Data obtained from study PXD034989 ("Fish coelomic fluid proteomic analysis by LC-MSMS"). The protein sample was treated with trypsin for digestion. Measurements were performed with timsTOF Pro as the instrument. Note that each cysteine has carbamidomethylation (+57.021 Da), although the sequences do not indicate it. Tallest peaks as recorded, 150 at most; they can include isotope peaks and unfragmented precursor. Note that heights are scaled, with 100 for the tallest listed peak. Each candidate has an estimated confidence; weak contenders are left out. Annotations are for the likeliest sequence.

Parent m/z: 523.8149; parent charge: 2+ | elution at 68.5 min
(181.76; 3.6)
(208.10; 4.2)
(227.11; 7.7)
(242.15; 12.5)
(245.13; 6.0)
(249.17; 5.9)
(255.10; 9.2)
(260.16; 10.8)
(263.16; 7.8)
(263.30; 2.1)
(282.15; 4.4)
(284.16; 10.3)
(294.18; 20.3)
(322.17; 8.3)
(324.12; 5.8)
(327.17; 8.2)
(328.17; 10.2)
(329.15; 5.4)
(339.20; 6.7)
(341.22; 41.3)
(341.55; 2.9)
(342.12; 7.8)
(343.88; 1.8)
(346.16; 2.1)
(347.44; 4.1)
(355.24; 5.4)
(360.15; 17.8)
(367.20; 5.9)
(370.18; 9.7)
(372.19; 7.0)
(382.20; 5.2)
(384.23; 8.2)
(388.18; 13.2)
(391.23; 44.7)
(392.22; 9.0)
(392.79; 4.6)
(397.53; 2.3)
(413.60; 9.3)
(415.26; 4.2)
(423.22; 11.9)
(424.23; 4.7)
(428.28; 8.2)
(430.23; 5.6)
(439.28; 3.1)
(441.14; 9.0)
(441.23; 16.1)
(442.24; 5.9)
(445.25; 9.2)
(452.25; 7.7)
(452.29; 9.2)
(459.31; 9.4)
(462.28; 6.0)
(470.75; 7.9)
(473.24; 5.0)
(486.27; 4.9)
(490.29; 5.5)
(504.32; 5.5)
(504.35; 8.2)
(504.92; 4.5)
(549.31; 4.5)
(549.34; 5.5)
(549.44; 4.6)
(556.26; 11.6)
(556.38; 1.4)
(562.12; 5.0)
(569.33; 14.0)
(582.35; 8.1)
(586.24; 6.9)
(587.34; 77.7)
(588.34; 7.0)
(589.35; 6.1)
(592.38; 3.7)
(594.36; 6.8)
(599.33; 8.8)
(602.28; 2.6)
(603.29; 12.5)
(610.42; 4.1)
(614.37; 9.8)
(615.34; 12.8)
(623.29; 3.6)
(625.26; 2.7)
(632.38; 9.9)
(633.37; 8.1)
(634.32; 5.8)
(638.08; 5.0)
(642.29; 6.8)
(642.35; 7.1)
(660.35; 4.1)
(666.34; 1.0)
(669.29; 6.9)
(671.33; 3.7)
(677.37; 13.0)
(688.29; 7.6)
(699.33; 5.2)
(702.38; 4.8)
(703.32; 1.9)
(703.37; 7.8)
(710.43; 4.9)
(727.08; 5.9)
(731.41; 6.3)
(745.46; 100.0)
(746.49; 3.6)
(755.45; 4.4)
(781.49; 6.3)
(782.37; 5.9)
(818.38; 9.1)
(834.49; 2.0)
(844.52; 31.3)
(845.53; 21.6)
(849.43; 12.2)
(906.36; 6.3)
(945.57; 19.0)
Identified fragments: y2 = 294.18 | internal QLP = 339.20 | internal LQL = 355.24 | y3 = 391.23 | internal LQLP = 452.29 | internal QLPF = 486.27 | y4 = 504.32 | y5 = 632.38 | y5 13C = 633.37 | y6 = 745.46 | y7 = 844.52 | y7 13C = 845.53 | y8 = 945.57
Possible identities:
1) TTVLQLPFK, 99%
PTMs: none
Precursor mass error: -1.8 ppm
Share of listed intensity explained: 27%
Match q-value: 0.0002
Order not fixed by the main ion series: F8-K9